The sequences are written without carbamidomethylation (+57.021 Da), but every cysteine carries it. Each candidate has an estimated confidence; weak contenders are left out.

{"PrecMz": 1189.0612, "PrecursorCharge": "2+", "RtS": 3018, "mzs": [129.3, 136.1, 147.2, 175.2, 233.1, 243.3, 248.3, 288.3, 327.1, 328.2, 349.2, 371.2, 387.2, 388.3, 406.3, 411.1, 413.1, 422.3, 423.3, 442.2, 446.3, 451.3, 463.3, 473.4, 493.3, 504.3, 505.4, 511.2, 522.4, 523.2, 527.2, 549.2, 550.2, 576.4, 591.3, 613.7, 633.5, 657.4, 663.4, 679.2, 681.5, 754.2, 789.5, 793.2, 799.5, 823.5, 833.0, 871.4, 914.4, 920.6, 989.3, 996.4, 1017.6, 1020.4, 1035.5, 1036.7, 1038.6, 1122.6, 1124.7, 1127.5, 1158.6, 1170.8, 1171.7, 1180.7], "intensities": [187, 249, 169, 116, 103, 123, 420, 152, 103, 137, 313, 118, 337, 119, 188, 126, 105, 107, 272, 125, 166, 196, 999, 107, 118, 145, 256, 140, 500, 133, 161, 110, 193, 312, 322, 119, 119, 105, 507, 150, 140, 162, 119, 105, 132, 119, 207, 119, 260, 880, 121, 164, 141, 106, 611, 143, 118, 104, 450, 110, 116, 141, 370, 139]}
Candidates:
1) VGDDYYSATQNKDGSISINTTK, 0.99
Modifications: none; Formula: C100H157N27O40; Matched intensity: 48%; Bonds covered: 13 of 21; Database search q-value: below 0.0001
Fragment assignments: y1 at 147.2 | y2 at 248.3 | y3 at 349.2 | y4 at 463.3 | y5 at 576.4 | y6 at 663.4 | y9 at 920.6 | y10 at 1035.5 | y14++ at 754.2 | y15++ at 789.5 | y16++ at 833.0 | b4 at 387.2 | b5 at 550.2 | b8 at 871.4 | y10-H2O at 1017.6 | a5 at 522.4 | imm(Y) at 136.1 | b4 isotope at 388.3 | y10 isotope at 1036.7

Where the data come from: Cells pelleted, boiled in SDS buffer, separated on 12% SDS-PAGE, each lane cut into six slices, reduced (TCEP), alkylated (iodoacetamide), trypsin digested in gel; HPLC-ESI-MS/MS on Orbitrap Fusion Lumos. Cleaved with trypsin. Spectra from Orbitrap Fusion Lumos. MS2 resolution: low (0.5 m/z tolerance).